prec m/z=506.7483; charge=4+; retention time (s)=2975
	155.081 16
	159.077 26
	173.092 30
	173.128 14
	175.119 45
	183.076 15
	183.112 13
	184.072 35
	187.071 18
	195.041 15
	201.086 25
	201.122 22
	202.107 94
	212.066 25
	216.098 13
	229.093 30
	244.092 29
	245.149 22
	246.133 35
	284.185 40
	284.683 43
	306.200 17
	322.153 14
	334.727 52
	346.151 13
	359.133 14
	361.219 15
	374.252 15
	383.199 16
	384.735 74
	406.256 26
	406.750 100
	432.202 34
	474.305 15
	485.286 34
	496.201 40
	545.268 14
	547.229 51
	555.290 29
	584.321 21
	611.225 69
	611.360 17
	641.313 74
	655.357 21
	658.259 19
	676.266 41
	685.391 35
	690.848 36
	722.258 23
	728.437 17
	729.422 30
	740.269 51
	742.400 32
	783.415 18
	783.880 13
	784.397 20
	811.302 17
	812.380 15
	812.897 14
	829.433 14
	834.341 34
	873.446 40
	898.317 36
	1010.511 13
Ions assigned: [(173.09, "a2"), (175.12, "y1"), (183.08, "b2-18"), (201.09, "b2"), (216.10, "int TGG"), (244.09, "int GGE"), (361.22, "y3"), (383.20, "b4-18"), (474.31, "y4"), (555.29, "y9^2"), (611.36, "y5"), (641.31, "y11^2"), (690.85, "y12^2"), (742.40, "y6"), (783.88, "y14^2"), (812.38, "y15^2"), (873.45, "y7"), (1010.51, "y8")]
Proposed sequence: EAVTGGEVGDVHMMHIVSR
Confidence in the match: very strong
Runners-up: none in contention
PTMs: none; Monoisotopic mass: 2022.9615 Da; Precursor error: +1.3 ppm; Intensity explained: 25%; Cleavages seen: 13 of 18; Taxon: Ectocarpus siliculosus; Precursor neutral mass: 2022.964 Da; Order not fixed by the main ion series: E1-A2, V3-T4, G6-E7, G9-D10, V17-S18

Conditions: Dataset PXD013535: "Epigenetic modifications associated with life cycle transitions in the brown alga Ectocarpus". In terms of species, the sample is from Ectocarpus siliculosus. Experimental condition: strain: Ec32; material: histones from isolated nuclei; extract: acid-extracted histones, SDS-PAGE gel band, protease digest. Digestion of the proteins employed trypsin. Fragmentation by HCD; spectra measured on Q Exactive HF-X.